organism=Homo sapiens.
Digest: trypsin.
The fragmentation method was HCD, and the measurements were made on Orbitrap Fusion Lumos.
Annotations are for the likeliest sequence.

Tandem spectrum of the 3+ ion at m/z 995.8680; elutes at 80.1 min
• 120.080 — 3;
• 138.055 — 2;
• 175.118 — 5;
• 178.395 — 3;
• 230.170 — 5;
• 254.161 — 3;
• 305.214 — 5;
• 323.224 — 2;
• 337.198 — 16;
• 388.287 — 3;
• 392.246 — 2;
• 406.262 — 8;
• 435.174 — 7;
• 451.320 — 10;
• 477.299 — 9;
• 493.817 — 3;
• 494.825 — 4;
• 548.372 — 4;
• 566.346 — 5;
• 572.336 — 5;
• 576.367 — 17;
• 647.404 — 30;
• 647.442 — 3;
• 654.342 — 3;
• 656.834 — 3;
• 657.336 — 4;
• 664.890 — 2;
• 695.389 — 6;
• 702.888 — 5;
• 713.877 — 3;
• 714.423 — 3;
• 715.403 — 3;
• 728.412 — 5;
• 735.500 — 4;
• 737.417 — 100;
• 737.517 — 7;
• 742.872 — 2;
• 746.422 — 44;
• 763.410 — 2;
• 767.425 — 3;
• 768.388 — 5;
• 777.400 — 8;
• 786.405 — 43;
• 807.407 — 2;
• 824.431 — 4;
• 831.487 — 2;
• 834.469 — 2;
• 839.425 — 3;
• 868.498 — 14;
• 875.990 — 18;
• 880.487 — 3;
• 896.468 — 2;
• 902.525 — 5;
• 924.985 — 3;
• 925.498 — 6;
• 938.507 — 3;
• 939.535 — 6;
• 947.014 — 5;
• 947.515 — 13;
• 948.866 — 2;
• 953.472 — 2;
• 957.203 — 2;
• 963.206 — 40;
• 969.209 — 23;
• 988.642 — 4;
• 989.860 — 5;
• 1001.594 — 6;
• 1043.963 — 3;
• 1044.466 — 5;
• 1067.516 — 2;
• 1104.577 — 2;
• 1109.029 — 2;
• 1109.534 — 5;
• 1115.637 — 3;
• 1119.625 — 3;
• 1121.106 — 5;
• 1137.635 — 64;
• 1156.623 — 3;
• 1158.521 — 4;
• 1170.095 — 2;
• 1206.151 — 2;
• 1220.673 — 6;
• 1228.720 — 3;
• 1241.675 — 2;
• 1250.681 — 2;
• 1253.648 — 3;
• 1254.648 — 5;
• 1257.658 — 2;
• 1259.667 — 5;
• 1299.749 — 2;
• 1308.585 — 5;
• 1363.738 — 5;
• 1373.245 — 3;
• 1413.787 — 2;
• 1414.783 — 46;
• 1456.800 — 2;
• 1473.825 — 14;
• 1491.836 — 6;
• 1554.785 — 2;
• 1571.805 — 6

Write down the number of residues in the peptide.
27 amino acid residues.

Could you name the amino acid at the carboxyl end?
Arginine, R.

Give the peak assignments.
175.118 -> y1, 254.161 -> int(PR), 305.214 -> cleaved tag, 406.262 -> b1, 435.174 -> int(PRT(+79.97)), 477.299 -> b2, 548.372 -> a3, 576.367 -> b3, 647.404 -> b4, 737.417 -> y15-H3PO4++, 777.400 -> y15-H2O++, 786.405 -> y15++, 831.487 -> b6, 834.469 -> b14++, 868.498 -> y9, 875.990 -> b15-H3PO4++, 902.525 -> b7, 924.985 -> b15++, 939.535 -> y10, 963.206 -> precursor-H3PO4+++, 989.860 -> precursor-H2O+++, 1001.594 -> b8, 1115.637 -> b9, 1119.625 -> y12-H2O, 1121.106 -> y23-H3PO4++, 1137.635 -> y12, 1156.623 -> y24-H3PO4++, 1170.095 -> y23++, 1206.151 -> y25-H3PO4++, 1220.673 -> y13-H3PO4, 1228.720 -> b10, 1241.675 -> y26-H3PO4++, 1299.749 -> b11, 1414.783 -> b12, 1473.825 -> y15-H3PO4, 1554.785 -> y15-NH3, 1571.805 -> y15

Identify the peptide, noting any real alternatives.
#1 (+304.21)-TAVAPSAVNLADPRT(+79.97)PTAPAVNLAGAR | 99%

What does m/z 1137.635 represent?
The signal at m/z 1137.635 is annotated y12: the last 12 residues (PTAPAVNLAGAR), charge 1+.

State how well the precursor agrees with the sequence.
m/z (calc) = 995.8663; error = +1.8 ppm.